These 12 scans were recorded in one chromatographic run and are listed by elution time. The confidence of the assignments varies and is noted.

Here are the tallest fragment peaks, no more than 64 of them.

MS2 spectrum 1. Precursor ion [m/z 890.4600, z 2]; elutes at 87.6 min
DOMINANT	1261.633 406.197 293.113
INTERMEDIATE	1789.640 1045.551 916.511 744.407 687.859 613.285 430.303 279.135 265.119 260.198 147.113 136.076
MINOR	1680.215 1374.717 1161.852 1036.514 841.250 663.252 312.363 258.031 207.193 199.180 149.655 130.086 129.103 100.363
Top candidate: YELLSEENKEN(+0.98)GIIK
Posterior probability: 0.95
Other possibilities: YELLSEEN(+0.98)KENGIIK, 0.05
Same sequence; the site is what is uncertain.
Modified residues: deamidation on N11 | Monoisotopic mass: 1778.8938 Da | Mass error: +6.5 ppm | From protein: Bromodomain adjacent to zinc finger domain protein 1A (BAZ1A, Q9NRL2) | Location: 1015-1029
Peak annotations (best match):
129.10  y1-H2O
130.09  y1-NH3
136.08  imm Y
147.11  y1
260.20  y2
265.12  a2
293.11  b2
406.20  b3
430.30  y4
687.86  y12(2+)
744.41  y13(2+)
916.51  y8
1045.55  y9
1261.63  y11
1374.72  y12

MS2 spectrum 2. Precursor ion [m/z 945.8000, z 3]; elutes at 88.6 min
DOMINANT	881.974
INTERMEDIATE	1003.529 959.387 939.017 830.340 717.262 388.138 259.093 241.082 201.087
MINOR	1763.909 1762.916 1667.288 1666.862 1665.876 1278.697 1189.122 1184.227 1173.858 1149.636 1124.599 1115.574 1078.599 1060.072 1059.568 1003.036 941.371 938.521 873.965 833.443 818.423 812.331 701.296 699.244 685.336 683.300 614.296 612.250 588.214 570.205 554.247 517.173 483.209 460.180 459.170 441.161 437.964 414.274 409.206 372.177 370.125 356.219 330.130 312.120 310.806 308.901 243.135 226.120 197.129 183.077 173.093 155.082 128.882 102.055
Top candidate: EAEEEELEIPPQYQ(+0.98)AGGSGIHRPVAK
Posterior probability: 0.85
Other possibilities: EAEEEELEIPPQ(+0.98)YQAGGSGIHRPVAK, 0.05; EAEEEELEIPPQYQAGGSGIHRPVAK with an M+1 precursor, 0.05
Modified residues: deamidation on Q14 | Monoisotopic mass: 2834.3723 Da | Mass error: +2.1 ppm | From protein: RRP12-like protein (RRP12, Q5JTH9) | Location: 1200-1225
Peak annotations (best match):
102.06  a1
173.09  a2
183.08  b2-H2O
197.13  int. PV
201.09  b2
226.12  int. PQ
241.08  int. EE-H2O
243.14  int. EL
259.09  int. EE
312.12  b3-H2O
330.13  b3
356.22  int. LEI
370.13  int. EEE-H2O
372.18  int. EEL
388.14  int. EEE
414.27  y4
441.16  b4-H2O
459.17  b4
570.21  b5-H2O
588.21  b5
699.24  b6-H2O
717.26  b6
812.33  b7-H2O
830.34  b7
873.97  y17-NH3(2+)
939.02  y18(2+)
941.37  b8-H2O
959.39  b8
1003.53  y19(2+)
1060.07  y20(2+)
1078.60  y11
1115.57  y21-H2O(2+)
1124.60  y21(2+)
1149.64  y12
1189.12  y22(2+)
1278.70  y13
1666.86  y16
1763.91  y17

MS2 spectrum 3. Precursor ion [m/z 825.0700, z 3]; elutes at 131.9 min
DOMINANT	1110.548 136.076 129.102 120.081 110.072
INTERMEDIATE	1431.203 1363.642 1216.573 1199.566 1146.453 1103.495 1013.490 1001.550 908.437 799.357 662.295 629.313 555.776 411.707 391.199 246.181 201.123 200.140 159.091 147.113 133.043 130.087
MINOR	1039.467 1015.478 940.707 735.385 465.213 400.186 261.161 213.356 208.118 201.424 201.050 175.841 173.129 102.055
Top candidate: NLYHNLC(+57.02)TSLFPTIHGN(+0.98)DEVK
Posterior probability: 0.90
Modified residues: carbamidomethylation on C7 and deamidation on N17 | Monoisotopic mass: 2472.1744 Da | Mass error: +5.6 ppm | From protein: DNA replication licensing factor MCM6 (MCM6, Q14566) | Location: 345-365
Peak annotations:
102.06  imm E
110.07  imm H
120.08  imm F
129.10  y1-H2O
130.09  y1-NH3
133.04  imm C(cam)
136.08  imm Y
147.11  y1
173.13  int. SL-CO
200.14  a2
201.12  int. SL
246.18  y2
261.16  int. LF
391.20  b3
400.19  y7(2+)
555.78  y10(2+)
629.31  y11(2+)
662.30  y6
799.36  y7
1013.49  y9
1103.50  b9
1110.55  y10
1199.57  b10-NH3
1216.57  b10
1363.64  b11

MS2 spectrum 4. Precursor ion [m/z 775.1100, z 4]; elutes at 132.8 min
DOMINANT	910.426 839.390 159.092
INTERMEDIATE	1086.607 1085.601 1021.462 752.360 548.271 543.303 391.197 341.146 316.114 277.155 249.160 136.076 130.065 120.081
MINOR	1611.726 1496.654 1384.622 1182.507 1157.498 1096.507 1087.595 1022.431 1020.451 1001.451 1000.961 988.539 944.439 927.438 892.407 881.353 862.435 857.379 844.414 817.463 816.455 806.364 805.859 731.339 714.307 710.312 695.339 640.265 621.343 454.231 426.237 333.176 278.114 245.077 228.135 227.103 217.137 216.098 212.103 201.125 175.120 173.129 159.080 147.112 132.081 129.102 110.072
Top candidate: LYNPENIYLSEHGGGAGNNWASGFSQGEK with an M+1 precursor
Posterior probability: 0.90
Modified residues: none | Monoisotopic mass: 3095.4009 Da
Peak annotations:
110.07  imm H
120.08  imm F
129.10  y1-H2O
136.08  imm Y
147.11  y1
159.09  imm W
173.13  int. LS-CO
201.13  int. LS
212.10  int. NP
216.10  int. SQ
227.10  int. PE
228.14  int. NI
249.16  a2
277.16  b2
278.11  int. YN
333.18  y3
341.15  int. NPE
391.20  b3
454.23  int. PENI
548.27  y5
695.34  y6
714.31  b6-NH3
731.34  b6
752.36  y7
839.39  y8
844.41  b7
892.41  y9-H2O
910.43  y9
1000.96  b19(2+)
1096.51  y10

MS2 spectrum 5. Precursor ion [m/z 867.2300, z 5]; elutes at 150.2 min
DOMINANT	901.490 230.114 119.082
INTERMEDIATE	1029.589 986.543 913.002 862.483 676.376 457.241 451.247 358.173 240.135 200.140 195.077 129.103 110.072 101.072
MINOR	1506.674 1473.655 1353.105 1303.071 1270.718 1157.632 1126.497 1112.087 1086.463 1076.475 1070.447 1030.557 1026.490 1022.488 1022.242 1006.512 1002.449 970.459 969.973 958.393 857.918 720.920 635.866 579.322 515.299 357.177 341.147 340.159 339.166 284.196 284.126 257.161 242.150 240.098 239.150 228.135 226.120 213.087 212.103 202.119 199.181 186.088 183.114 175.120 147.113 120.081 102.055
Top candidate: TQQVEQDMFAHPYQYELNHFTPADAVLQKPQPQLYR with an M+1 precursor
Posterior probability: 0.90
Modified residues: none | Monoisotopic mass: 4330.0906 Da | From protein: Exosome complex component 10 (EXOSC10, Q01780) | Location: 246-281
Peak annotations:
101.07  imm Q
102.06  imm E
110.07  imm H
120.08  imm F
175.12  y1
200.14  int. QV-CO
202.12  a2
212.10  b2-H2O
213.09  b2-NH3
226.12  int. PQ
228.14  int. QV
230.11  b2
242.15  int. LQ
257.16  int. QK
284.13  int. PAD
284.20  int. AVL
339.17  int. QVE-H2O
340.16  b3-H2O
341.15  b3-NH3
357.18  int. QVE
358.17  b3
451.25  y7(2+)
457.24  b4
515.30  y8(2+)
579.32  y4
635.87  y10(2+)
676.38  y5
720.92  y12(2+)
862.48  y15(2+)
901.49  y7
913.00  y16(2+)
986.54  y17(2+)
1029.59  y8
1112.09  y19(2+)
1157.63  y9
1270.72  y10
1353.11  b22(2+)

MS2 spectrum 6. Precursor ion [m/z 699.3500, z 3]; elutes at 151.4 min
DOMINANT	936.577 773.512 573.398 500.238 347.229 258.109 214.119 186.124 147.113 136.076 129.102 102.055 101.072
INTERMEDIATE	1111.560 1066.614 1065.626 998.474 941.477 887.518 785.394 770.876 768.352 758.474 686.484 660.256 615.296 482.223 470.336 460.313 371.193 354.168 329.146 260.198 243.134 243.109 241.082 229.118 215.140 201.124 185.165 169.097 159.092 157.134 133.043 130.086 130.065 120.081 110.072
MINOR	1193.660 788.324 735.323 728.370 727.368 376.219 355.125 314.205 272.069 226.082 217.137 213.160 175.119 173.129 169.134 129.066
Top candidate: QEIEC(+57.02)QNQEYSLLLSIK with an M+1 precursor
Posterior probability: 0.75
Other possibilities: QEIEC(+57.02)QN(+0.98)QEYSLLLSIK, 0.10
From protein: Keratin, type I cytoskeletal 9 (KRT9, P35527) | Location: 428-444
Peak annotations (best match):
101.07  a1
102.06  imm E
129.10  y1-H2O
130.09  y1-NH3
133.04  imm C(cam)
136.08  imm Y
147.11  y1
173.13  int. SL-CO
201.12  int. SL
215.14  int. EI-CO
241.08  b2-NH3
243.11  int. QN
243.13  int. EI
258.11  b2
260.20  y2
314.21  int. SLL
347.23  y3
354.17  b3-NH3
371.19  b3
460.31  y4
482.22  b4-H2O
500.24  b4
573.40  y5
686.48  y6
773.51  y7
788.32  b6
936.58  y8
1065.63  y9

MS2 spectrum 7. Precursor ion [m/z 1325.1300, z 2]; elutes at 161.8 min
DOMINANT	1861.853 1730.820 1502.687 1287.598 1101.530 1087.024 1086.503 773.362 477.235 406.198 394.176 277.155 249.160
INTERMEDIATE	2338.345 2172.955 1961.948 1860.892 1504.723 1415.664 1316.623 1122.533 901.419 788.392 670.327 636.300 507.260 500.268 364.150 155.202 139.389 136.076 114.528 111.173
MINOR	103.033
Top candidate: IYEAPDVMN(+0.98)LSQWSLQHEISC(+57.02)K
Posterior probability: 0.75
Other possibilities: IYEAPDVMNLSQWSLQHEISC(+57.02)K with an M+1 precursor, 0.15
Either deamidation, or the instrument picked a heavier isotope.
From protein: Nucleoporin SEH1 (SEH1L, Q96EE3) | Location: 141-162
Peak annotations (best match):
136.08  imm Y
249.16  a2
277.16  b2
364.15  int. YEA
394.18  y3
406.20  b3
477.24  b4
507.26  y4
636.30  y5
773.36  y6
788.39  b7
901.42  y7
1087.02  y18(2+)
1101.53  y9
1122.53  y19(2+)
1287.60  y10
1316.62  parent-NH3(2+)
1415.66  y11
1502.69  y12
1730.82  y14
1861.85  y15

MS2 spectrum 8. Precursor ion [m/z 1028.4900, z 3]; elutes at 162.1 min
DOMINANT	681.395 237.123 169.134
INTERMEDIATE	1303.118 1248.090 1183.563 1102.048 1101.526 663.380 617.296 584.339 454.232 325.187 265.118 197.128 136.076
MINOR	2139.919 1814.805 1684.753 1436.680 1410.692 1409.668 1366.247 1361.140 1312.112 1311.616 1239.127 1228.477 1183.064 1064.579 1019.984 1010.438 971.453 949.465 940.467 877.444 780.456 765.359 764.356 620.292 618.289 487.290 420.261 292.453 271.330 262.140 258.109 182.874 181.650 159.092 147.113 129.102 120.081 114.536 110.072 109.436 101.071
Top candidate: TYPVQEYFLEDC(+57.02)IQ(+0.98)MTHFVPPPKDK
Posterior probability: 0.70
Other possibilities: TYPVQ(+0.98)EYFLEDC(+57.02)IQMTHFVPPPKDK, 0.15; TYPVQEYFLEDC(+57.02)IQMTHFVPPPKDK with an M+1 precursor, 0.15
From protein: ATP-dependent RNA helicase A (DHX9, Q08211) | Location: 567-591
Peak annotations (best match):
101.07  imm Q
110.07  imm H
120.08  imm F
129.10  y1-H2O
136.08  imm Y
147.11  y1
169.13  int. PV-CO
197.13  int. PV
237.12  a2
258.11  int. QE
262.14  y2
265.12  b2
325.19  int. PVQ
420.26  int. PPPK
454.23  int. PVQE
487.29  y4
584.34  y5
617.30  int. PVQEY
663.38  y6-H2O
681.40  y6
764.36  int. PVQEYF
780.46  y7
1019.98  y17-NH3(2+)
1064.58  y9
1183.56  y19(2+)
1248.09  y20(2+)
1303.12  y21-H2O(2+)
1312.11  y21(2+)
2139.92  b17-NH3

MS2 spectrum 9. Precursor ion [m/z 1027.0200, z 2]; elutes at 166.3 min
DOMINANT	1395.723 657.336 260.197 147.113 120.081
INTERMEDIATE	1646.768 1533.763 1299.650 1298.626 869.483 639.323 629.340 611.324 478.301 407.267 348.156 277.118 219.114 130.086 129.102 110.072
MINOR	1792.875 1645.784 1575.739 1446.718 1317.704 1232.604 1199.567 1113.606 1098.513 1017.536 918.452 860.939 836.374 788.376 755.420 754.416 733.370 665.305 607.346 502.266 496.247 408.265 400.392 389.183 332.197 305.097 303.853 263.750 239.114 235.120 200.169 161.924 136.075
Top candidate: AFLSTHPNTETVFEAFLK with an M+1 precursor
Posterior probability: 0.65
Other possibilities: AFLSTHPN(+0.98)TETVFEAFLK, 0.25
Either deamidation, or the instrument picked a heavier isotope.
From protein: EKC/KEOPS complex subunit TP53RK (TP53RK, Q96S44) | Location: 206-223
Peak annotations (best match):
110.07  imm H
120.08  imm F
129.10  y1-H2O
130.09  y1-NH3
147.11  y1
219.11  b2
235.12  int. HP
239.11  int. TH
260.20  y2
277.12  int. FE
332.20  b3
348.16  int. FEA
407.27  y3
478.30  y4
502.27  b5-H2O
607.35  y5
629.34  a6
639.32  b6-H2O
657.34  b6
754.42  y6
755.42  y6 isotope
860.94  y15(2+)
1017.54  parent-H2O(2+)
1098.51  b10
1199.57  b11
1298.63  b12
1395.72  y12
1645.78  b15
1792.88  b16

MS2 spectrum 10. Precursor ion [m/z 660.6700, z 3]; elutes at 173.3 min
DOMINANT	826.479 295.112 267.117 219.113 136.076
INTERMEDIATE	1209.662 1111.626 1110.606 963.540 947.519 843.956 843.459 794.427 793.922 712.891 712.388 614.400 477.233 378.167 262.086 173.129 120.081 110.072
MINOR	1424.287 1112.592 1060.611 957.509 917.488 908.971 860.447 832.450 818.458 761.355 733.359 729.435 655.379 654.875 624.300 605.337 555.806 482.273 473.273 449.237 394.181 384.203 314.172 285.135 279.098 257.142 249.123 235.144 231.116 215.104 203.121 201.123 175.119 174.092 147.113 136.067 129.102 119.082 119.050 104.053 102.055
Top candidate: YMVYDVVFHPDALALAR
Posterior probability: 0.90
Modified residues: none | Monoisotopic mass: 1978.9975 Da | Mass error: -4.7 ppm | From protein: Protein kintoun (DNAAF2, Q9NVR5) | Location: 139-155
Peak annotations:
104.05  imm M
110.07  imm H
120.08  imm F
136.08  imm Y
175.12  y1
203.12  int. MV-CO
215.10  int. DV
231.12  int. MV
257.14  int. FH-CO
267.12  a2
279.10  int. YD
285.14  int. FH
295.11  b2
314.17  int. DVV
378.17  int. VYD
384.20  int. VFH
394.18  b3
473.27  y9-H2O(2+)
477.23  int. VYDV
482.27  y9(2+)
555.81  y10(2+)
605.34  y11(2+)
614.40  y6
654.88  y12(2+)
655.38  y12(2+) isotope
712.39  y13(2+)
712.89  y13(2+) isotope
793.92  y14(2+)
794.43  y14(2+) isotope
826.48  y8
843.46  y15(2+)
843.96  y15(2+) isotope
908.97  y16(2+)
963.54  y9
1110.61  y10

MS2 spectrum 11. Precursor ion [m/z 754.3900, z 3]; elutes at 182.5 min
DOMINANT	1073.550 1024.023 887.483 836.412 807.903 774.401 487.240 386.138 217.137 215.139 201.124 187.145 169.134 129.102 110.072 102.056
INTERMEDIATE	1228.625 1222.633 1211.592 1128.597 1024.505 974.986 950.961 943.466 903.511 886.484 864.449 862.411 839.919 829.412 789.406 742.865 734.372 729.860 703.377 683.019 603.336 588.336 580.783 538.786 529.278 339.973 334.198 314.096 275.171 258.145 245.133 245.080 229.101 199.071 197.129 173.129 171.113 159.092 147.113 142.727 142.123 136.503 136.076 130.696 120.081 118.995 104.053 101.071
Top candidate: LTPPESQ(+0.98)SPLHWLADLAEQK
Posterior probability: 0.45
Other possibilities: LTPPESQSPLHWLADLAEQK with an M+1 precursor, 0.45
Either deamidation, or the instrument picked a heavier isotope.
From protein: Probable JmjC domain-containing histone demethylation protein 2C (JMJD1C, Q15652) | Location: 2000-2019
Peak annotations (best match):
101.07  imm Q
102.06  imm E
110.07  imm H
129.10  y1-H2O
147.11  y1
159.09  imm W
187.15  a2
197.13  b2-H2O
215.14  b2
258.15  y2-NH3
275.17  y2
588.34  y5
774.40  y7
887.48  y8

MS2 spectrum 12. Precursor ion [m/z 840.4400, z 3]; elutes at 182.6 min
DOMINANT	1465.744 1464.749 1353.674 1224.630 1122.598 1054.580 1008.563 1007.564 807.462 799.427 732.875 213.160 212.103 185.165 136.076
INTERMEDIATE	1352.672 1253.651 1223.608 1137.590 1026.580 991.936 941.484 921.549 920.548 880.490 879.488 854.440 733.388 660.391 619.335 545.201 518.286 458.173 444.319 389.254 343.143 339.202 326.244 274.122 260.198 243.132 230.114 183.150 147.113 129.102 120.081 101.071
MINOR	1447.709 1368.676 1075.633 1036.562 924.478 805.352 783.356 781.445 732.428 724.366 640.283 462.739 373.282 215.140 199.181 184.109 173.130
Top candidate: LC(+57.02)NKPIQSLPNMDSIFSEALLK with an M+1 precursor
Posterior probability: 0.90
Modified residues: carbamidomethylation on C2 | Monoisotopic mass: 2517.2971 Da | From protein: Peroxisomal bifunctional enzyme (EHHADH, Q08426) | Location: 198-219
Peak annotations:
101.07  imm Q
120.08  imm F
129.10  y1-H2O
147.11  y1
260.20  y2
274.12  b2
339.20  int. PIQ
343.14  int. PNM
373.28  y3
444.32  y4
458.17  int. PNMD
462.74  b8-NH3(2+)
545.20  int. PNMDS
660.39  y6
724.37  y13-NH3(2+)
732.88  y13(2+)
807.46  y7
854.44  b7
920.55  y8
921.55  y8 isotope
924.48  b8-NH3
941.48  b8
1007.56  y9
1008.56  y9 isotope
1026.58  a9
1036.56  b9-H2O
1054.58  b9
1122.60  y10
1253.65  y11
1447.71  y13-NH3
1464.75  y13
1465.74  y13 isotope

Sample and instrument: In terms of species, the sample is from Homo sapiens. Sample details: material: cell line. Digested with trypsin. For these spectra the fragmentation method was HCD.